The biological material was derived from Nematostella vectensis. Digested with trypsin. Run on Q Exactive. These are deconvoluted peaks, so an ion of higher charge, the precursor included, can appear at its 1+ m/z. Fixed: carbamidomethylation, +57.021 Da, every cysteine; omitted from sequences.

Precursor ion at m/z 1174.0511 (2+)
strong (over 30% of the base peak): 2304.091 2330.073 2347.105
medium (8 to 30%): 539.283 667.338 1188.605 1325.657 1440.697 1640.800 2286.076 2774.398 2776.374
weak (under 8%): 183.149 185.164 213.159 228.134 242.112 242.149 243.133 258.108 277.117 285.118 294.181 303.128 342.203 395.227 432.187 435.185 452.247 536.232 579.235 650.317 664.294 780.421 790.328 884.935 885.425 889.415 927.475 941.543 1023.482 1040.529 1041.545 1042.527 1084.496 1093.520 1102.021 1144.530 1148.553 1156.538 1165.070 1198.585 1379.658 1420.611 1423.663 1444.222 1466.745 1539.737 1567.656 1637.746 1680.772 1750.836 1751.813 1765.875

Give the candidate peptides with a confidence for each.
(carb)-TGTFEQTVDHFNFIQSGTFK
Certainty: highly likely

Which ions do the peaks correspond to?
b3-H2O 285.118
y2 294.181
b3 303.128
y3 395.227
b4-H2O 432.187
internal-GTFE 435.185
y4 452.247
y5 539.283
b5 579.235
y6-NH3 650.317
y6 667.338
y7 780.421
b7-H2O 790.328
y15++ 884.935
b8-H2O 889.415
y8 927.475
y9 1041.545
y19-NH3++ 1093.520
y19++ 1102.021
y10 1188.605
y11 1325.657
b12 1420.611
y12-NH3 1423.663
y12 1440.697
y13 1539.737
b13 1567.656
y14 1640.800
b14 1680.772
y15-H2O 1750.836
y15-NH3 1751.813

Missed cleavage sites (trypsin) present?
Zero missed sites.

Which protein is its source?
Dipeptidyl peptidase 2 (NEMVEDRAFT_v1g84126, A7RK54), residues 5 to 24; number of other genes with the same peptide: 1.